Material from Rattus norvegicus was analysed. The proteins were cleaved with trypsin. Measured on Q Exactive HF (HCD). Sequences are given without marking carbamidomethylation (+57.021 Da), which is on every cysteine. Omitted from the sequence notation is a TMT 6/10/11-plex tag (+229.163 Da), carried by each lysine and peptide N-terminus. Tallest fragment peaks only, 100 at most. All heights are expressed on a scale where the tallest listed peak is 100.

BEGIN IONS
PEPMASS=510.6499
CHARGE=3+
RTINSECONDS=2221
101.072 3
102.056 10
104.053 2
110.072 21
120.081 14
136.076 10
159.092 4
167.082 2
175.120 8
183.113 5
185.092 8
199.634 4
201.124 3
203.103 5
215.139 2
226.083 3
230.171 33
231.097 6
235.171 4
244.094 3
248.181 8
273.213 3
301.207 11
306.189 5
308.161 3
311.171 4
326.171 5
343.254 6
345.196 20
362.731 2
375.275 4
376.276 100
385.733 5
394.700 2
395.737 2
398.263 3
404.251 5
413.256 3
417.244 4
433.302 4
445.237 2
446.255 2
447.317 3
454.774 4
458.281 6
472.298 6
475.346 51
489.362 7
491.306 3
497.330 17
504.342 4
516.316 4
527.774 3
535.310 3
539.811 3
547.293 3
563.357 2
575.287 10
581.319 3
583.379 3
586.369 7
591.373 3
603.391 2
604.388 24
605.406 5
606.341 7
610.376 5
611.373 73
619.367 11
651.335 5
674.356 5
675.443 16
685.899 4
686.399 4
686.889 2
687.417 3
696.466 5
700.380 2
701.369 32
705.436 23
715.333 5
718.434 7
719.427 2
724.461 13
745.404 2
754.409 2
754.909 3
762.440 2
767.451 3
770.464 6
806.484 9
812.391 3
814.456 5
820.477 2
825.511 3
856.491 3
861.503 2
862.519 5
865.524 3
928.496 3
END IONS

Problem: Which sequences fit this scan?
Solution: APVNITTEVK - secure, 99%

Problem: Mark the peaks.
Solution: y1 376.276, y2 475.346, y3 604.388, y4 705.436, y5 806.484, b1 301.207, b2 398.263, b3 497.330, b4 611.373, b5 724.461, b6 825.511, a1 273.213, a4 583.379, a5 696.466, TT-H2O internal 185.092, TT internal 203.103, IT internal 215.139, TE internal 231.097, PVN internal 311.171, imm(E) 102.056, tag ion 230.171

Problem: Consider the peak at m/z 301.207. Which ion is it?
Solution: m/z 301.207 is identified as b1, representing the first residue (A), charge 1+.